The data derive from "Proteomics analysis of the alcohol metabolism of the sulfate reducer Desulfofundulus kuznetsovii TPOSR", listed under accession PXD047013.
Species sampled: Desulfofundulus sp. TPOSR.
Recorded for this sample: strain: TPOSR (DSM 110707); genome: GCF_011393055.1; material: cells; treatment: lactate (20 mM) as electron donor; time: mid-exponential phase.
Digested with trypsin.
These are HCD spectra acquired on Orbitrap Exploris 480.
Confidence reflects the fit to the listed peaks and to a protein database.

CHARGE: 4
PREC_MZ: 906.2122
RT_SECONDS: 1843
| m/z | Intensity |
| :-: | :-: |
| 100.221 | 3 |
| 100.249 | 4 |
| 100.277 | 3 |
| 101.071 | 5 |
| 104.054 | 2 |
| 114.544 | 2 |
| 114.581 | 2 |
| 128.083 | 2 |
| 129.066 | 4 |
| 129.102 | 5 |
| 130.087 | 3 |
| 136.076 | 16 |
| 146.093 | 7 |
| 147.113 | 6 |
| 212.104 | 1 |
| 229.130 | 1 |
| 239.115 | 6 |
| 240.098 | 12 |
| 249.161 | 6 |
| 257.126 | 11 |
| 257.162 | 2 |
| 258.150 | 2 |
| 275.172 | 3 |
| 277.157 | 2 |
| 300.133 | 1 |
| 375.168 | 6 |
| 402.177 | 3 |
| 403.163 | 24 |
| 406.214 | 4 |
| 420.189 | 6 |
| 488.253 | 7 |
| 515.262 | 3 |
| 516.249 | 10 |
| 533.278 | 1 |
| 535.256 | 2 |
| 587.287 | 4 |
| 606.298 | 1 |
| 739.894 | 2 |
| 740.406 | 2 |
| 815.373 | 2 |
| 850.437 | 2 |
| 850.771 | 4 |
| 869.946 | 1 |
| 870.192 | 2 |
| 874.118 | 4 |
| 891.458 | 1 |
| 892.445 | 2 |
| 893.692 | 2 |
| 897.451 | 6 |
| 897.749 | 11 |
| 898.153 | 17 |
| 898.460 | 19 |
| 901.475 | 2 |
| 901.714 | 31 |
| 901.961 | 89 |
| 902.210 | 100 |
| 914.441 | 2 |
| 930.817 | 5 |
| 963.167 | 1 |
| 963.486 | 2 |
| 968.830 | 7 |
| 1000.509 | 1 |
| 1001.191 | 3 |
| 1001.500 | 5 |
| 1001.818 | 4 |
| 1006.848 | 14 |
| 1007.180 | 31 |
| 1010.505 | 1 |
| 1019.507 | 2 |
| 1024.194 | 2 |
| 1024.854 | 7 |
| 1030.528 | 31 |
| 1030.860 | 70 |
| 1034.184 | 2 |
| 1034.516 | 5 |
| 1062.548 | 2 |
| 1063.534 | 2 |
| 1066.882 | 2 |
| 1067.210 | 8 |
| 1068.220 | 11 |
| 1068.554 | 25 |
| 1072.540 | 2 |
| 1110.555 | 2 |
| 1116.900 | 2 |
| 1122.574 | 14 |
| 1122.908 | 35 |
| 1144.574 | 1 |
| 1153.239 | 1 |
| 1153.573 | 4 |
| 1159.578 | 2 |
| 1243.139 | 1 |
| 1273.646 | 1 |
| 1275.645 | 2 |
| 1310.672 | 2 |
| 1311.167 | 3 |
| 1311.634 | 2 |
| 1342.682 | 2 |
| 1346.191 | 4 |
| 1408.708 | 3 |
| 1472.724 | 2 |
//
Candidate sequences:
1. QQYIANNVAAAEEERKQAEALRQQYLAEMQK: very high
Mods: none; Molecular formula: C154H249N47O52S; Error: +5.3 ppm; Intensity explained: 78%
Explained peaks:
147.113 y1+
275.172 y2+
406.214 y3+
535.256 y4+
606.298 y5+
1010.505 y8+
739.894 y12++
850.437 y21+++
1310.672 y22++
874.118 y22+++
1346.191 y23++
930.817 y24+++
968.830 y25+++
1006.848 y26+++
1030.528 y27+++
1068.220 y28+++
1122.574 y29+++
257.126 b2+
420.189 b3+
533.278 b4+
1144.574 b11+
1072.540 b19++
129.102 y1-H2O+
130.087 y1-NH3+
257.162 y2-H2O+
258.150 y2-NH3+
239.115 b2-H2O+
240.098 b2-NH3+
402.177 b3-H2O+
403.163 b3-NH3+
515.262 b4-H2O+
516.249 b4-NH3+
587.287 b5-NH3+
815.373 b7-NH3+
914.441 b8-NH3+
963.486 b17-H2O++
1063.534 b19-H2O++
101.071 a1+
229.130 a2+
901.714 prec-H2O++++
901.961 prec-NH3++++
249.161 int. YI-CO
277.157 int. YI
300.133 int. ANN
104.054 imm(M)
136.076 imm(Y)
850.771 y21+++ 13C
902.210 prec-NH3++++ 13C
1007.180 y26+++ 13C
1030.860 y27+++ 13C
1068.554 y28+++ 13C
1122.908 y29+++ 13C
1311.167 y22++ 13C